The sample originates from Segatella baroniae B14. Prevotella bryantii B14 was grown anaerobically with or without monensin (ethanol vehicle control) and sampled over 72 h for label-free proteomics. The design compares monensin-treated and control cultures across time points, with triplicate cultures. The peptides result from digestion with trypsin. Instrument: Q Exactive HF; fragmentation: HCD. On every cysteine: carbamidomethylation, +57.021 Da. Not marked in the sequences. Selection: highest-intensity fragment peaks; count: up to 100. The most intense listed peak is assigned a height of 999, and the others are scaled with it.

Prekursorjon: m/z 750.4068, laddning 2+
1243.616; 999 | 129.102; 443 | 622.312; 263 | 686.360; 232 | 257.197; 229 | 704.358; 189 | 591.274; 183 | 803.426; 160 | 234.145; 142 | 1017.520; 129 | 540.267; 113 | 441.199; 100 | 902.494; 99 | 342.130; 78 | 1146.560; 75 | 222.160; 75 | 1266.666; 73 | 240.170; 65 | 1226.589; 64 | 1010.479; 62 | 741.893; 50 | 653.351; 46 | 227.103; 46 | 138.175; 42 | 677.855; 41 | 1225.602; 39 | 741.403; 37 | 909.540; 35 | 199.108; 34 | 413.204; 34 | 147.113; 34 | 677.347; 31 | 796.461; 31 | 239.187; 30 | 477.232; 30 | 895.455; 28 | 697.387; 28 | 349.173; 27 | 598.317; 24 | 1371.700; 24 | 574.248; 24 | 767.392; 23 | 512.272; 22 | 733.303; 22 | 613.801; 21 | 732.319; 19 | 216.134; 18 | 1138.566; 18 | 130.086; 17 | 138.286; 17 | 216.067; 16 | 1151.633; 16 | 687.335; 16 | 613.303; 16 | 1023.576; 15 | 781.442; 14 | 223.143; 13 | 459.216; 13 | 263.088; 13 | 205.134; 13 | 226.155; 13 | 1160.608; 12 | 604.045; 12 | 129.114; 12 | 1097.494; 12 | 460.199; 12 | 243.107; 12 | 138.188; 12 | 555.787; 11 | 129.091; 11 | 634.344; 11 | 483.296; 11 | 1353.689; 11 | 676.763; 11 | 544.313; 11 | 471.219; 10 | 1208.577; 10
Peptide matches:
  KKPEDVVINQDSK [confident]
Elemental formula: C64H110N18O23
Precursor error: -0.0 ppm
Matched intensity: 88%
Backbone bonds with an ion: 12 of 12
Observed mass: 1498.799 Da
Residues whose order the peaks leave open: none
Fragment matches: 1243.616 (y11), 129.102 (y1-H2O), 622.312 (y11++), 686.360 (y12++), 257.197 (b2), 704.358 (y6), 591.274 (y5), 803.426 (y7), 234.145 (y2), 1017.520 (y9), 540.267 (internal-PEDVV), 441.199 (internal-PEDV), 902.494 (y8), 342.130 (internal-PED), 1146.560 (y10), 1266.666 (b11), 240.170 (b2-NH3), 1226.589 (y11-NH3), 741.893 (parent-NH3++), 653.351 (internal-PEDVVI), 227.103 (internal-PE), 1225.602 (y11-H2O), 741.403 (parent-H2O++), 909.540 (b8), 199.108 (internal-PE-CO), 147.113 (y1), 677.347 (b12++), 796.461 (b7), 239.187 (b2-H2O), 477.232 (y4), 697.387 (b6), 349.173 (y3), 598.317 (b5), 1371.700 (y12), 574.248 (y5-NH3), 613.801 (y11-NH3++), 216.134 (y2-H2O), 130.086 (y1-NH3), 1151.633 (b10), 687.335 (y6-NH3), 613.303 (y11-H2O++), 1023.576 (b9), 459.216 (y4-H2O), 226.155 (internal-KP), 460.199 (y4-NH3), 243.107 (internal-NQ), 483.296 (b4), 1353.689 (b12), 471.219 (internal-INQD)